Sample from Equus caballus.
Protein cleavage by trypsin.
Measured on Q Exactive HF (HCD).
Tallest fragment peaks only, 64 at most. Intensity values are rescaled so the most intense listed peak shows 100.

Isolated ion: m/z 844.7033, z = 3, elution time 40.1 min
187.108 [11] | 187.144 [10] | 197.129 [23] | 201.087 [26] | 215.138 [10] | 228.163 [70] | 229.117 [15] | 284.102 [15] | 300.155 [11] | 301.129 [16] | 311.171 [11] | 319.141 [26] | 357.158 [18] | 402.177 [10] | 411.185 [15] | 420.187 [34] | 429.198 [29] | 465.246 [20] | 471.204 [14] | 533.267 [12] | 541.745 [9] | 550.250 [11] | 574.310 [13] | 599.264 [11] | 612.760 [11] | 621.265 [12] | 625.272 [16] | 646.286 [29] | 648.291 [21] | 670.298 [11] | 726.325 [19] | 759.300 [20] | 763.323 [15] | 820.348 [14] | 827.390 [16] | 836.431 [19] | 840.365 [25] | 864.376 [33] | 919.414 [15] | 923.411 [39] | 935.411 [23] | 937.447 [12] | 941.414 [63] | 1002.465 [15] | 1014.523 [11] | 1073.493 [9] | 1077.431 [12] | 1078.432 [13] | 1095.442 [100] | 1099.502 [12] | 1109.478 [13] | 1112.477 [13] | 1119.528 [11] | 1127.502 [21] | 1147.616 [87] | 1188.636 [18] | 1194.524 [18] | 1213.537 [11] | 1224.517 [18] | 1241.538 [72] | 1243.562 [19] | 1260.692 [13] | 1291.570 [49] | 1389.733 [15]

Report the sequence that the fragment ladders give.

A neutral mass of 2531.088 Da follows from the precursor at m/z 844.7033 with charge 3+.

We read the y series from the C-terminus, starting from water plus a proton (19.018):
y2 319.141: +300.123 = a gap that may be H + Y, or N + W (this step gives no order)
y3 420.187: +101.046 = T
y4 533.267: +113.080 = L/I
y5 648.291: +115.024 = D
y6 763.323: +115.032 = D
y7 864.376: +101.053 = T
y8 935.411: +71.035 = A
y9 1095.442: +160.031 = C(+57.02)
y10 1194.524: +99.082 = V
y11 1291.570: +97.046 = P
Gap between the last y ion and the whole peptide (MH+): 1240.53 = unidentified residues

b series, N-terminal end first, starting from the mass of a proton (1.007):
b 465.246: +464.239 = unidentified residues
b 625.272: +160.026 = C(+57.02)
b 726.325: +101.053 = T
b 840.365: +114.040 = N
b 941.414: +101.049 = T
b 1127.502: +186.088 = W
b 1241.538: +114.036 = N

Result: [464.239 Da]C(+57.02)TNTWNPVC(+57.02)ATDDLT[300.123 Da], incomplete where a mass is shown. Mass does not tell L from I, so L stands for either.

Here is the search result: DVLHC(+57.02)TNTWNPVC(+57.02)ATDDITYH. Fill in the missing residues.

464.239 Da is DVLH, whose residues add up to 464.238.
300.123 Da is YH, whose residues add up to 300.122.
The whole peptide comes to 2531.085 Da, against 2531.088 measured.

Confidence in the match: 99%
Fragment ions:
y2	319.141
y3	420.187
y4	533.267
y5	648.291
y6	763.323
y7	864.376
y8	935.411
y9	1095.442
y10	1194.524
y11	1291.570
y11²⁺	646.286
b4	465.246
b5	625.272
b6	726.325
b7	840.365
b8	941.414
b8²⁺	471.204
b9	1127.502
b10	1241.538
b10²⁺	621.265
y2-H2O	301.129
y3-H2O	402.177
y9-H2O	1077.431
b8-H2O	923.411
b9-H2O	1109.478
b10-NH3	1224.517
b10-NH3²⁺	612.760
a2	187.108
a9	1099.502
a10	1213.537
int IT-CO	187.144
int PV	197.129
int IT	215.138
int DI	229.117
int NPV	311.171
int PVC(+57.02)	357.158
y9-H2O 13C	1078.432